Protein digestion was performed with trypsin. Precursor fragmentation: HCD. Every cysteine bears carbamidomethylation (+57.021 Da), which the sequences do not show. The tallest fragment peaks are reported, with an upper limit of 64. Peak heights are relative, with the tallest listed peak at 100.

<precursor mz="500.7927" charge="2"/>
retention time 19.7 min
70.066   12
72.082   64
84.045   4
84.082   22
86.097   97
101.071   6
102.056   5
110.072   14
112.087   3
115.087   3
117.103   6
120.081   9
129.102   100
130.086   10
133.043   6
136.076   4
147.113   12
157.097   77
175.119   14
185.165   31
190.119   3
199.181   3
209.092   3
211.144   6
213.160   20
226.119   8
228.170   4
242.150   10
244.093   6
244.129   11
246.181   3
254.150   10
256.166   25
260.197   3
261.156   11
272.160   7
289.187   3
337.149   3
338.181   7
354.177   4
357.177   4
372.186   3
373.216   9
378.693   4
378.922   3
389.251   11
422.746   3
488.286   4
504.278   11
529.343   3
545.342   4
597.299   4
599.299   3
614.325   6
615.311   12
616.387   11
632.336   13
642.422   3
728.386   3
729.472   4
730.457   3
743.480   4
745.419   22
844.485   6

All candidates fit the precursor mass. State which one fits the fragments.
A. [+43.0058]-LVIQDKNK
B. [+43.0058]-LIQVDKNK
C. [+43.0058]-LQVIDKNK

The peptide is [+43.0058]-LVIQDKNK (A).

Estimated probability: 0.99
Annotation: 147.113 y1 | 261.156 y2 | 389.251 y3 | 504.278 y4 | 632.336 y5 | 745.419 y6 | 373.216 y6(2+) | 844.485 y7 | 422.746 y7(2+) | 157.097 b1 | 256.166 b2 | 130.086 y1-17 | 244.129 y2-17 | 614.325 y5-18 | 615.311 y5-17 | 129.102 a1 | 228.170 a2 | 185.165 internal-VI-28 | 213.160 internal-VI | 242.150 internal-IQ | 244.093 internal-QD | 357.177 internal-IQD | 372.186 internal-QDK | 72.082 imm V | 84.045 imm Q-17 | 84.082 imm K-17 | 86.097 imm L/I | 101.071 imm Q